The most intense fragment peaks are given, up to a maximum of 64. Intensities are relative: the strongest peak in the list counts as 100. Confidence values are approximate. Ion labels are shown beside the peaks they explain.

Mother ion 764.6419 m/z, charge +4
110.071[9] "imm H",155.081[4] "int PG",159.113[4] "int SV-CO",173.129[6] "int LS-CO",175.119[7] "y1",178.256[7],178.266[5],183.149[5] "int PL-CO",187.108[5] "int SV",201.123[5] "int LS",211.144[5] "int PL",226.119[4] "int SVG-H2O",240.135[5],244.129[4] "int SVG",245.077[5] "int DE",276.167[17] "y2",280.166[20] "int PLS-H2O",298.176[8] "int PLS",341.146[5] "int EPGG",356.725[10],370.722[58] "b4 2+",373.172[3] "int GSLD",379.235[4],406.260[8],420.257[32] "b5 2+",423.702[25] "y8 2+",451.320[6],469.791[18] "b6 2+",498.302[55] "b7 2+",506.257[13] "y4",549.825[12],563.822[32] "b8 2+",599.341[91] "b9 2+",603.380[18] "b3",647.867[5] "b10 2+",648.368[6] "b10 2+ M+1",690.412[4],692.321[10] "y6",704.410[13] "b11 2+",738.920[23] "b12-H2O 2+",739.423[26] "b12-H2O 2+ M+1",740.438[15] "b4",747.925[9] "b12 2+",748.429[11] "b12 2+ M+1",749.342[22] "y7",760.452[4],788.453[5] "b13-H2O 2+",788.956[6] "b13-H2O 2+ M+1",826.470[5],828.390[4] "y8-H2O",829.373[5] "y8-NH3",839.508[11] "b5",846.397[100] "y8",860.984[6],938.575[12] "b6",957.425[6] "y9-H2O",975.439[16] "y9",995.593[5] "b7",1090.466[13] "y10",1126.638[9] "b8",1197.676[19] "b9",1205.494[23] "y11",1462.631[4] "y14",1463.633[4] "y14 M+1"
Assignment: [TMTpro]-LGQHVVGMAPLSVGSLDDEPGGETETR
How sure: near certain
Runners-up: none found
PTMs: a TMTpro tag on the N-terminus
Elemental formula: C123[13C]7H212N34[15N]2O46S
Monoisotopic mass: 3054.5253 Da
Matched intensity: 92%
Protein: Elongation factor Ts, mitochondrial (Tsfm, Q9CZR8)
Species: Mus musculus
Residues whose order the peaks leave open: L1-Q3, G14-L16, G22-E23, T24-E25

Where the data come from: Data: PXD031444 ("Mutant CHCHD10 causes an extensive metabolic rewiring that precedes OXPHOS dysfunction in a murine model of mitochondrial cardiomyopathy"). Sample species: Mus musculus. Sample details: material: heart. Digestion: trypsin. Peptides were fragmented with HCD and the spectra were recorded on Orbitrap Fusion Lumos.